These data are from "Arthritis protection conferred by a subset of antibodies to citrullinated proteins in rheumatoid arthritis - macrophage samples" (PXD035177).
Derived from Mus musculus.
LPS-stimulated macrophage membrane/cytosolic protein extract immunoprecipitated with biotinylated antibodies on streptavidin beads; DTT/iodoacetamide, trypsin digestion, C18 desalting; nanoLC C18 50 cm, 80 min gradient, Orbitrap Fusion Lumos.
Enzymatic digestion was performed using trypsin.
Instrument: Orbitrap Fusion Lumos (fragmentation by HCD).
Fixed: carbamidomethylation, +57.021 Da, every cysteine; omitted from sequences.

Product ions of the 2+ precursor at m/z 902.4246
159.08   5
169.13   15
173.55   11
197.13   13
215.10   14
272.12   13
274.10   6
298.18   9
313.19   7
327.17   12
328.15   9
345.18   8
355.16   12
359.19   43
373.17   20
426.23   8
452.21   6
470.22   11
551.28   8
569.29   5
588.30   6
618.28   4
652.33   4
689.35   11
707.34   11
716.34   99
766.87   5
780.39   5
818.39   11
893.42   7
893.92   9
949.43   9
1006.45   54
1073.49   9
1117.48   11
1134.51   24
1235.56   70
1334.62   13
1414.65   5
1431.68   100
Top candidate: VDGTPVTQGMETTQPS[Formyl]K
Conf.: 0.85
Mods: formylation on S16 | Chemical formula: C74H122N20O30S | Monoisotopic mass: 1802.8356 Da | Intensity explained: 95% | Bonds covered: 12 of 16 | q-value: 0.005 | Measured neutral mass: 1802.835 Da | Order taken from the database: V1-D2, T13-Q14, P15-K17
Fragment assignments:
y3	359.19
y5	588.30
y6	689.35
y7	818.39
y8	949.43
y9	1006.45
y10	1134.51
y11	1235.56
y11²⁺	618.28
y12	1334.62
y13	1431.68
y13²⁺	716.34
y14²⁺	766.87
b2	215.10
b3	272.12
b4	373.17
b5	470.22
b6	569.29
y10-NH3	1117.48
y13-NH3	1414.65
y13-H2O²⁺	707.34
b4-H2O	355.16
b5-H2O	452.21
b6-H2O	551.28
b7-H2O	652.33
b8-H2O	780.39
a4	345.18
p-H2O²⁺	893.42
internal GT	159.08
internal PV-CO	169.13
internal PV	197.13
internal DGT	274.10
internal TPV	298.18
internal TQP	327.17
internal PVTQ	426.23
p-H2O²⁺ 13C	893.92